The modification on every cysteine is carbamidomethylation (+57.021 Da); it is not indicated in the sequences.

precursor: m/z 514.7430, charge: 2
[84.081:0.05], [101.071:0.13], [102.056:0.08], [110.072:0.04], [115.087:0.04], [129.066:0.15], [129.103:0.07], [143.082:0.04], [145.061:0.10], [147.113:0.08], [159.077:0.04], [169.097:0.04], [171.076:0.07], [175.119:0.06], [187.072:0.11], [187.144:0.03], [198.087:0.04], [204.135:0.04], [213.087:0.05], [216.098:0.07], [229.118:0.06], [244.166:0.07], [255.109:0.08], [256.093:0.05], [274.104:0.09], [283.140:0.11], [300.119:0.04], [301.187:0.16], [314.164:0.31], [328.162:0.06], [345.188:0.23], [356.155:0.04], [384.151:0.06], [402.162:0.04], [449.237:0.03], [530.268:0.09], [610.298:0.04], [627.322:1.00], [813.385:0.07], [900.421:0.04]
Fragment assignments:
175.119 → y1
345.188 → y3
530.268 → y5
627.322 → y6
314.164 → y6^2
813.385 → y8
900.421 → y9
129.066 → b2
216.098 → b3
402.162 → b5
328.162 → y3-NH3
610.298 → y6-NH3
198.087 → b3-H2O
255.109 → b4-H2O
384.151 → b5-H2O
101.071 → a2
143.082 → P(ox)G-CO internal
145.061 → SG internal
159.077 → AS internal
171.076 → P(ox)G internal
187.072 → GE internal
256.093 → SGE-H2O internal
274.104 → SGE internal
283.140 → PGQ internal
356.155 → GQP(ox)G internal
102.056 → E immonium
Suggested sequence: GASGEPGQP(ox)GR
ID confidence: favoured, 75%
Measured neutral mass: 1027.471 Da

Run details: The study's record names Caenorhabditis elegans and Homo sapiens. Protein digestion was performed with trypsin. Acquisition details: instrument Q Exactive HF, fragmentation HCD.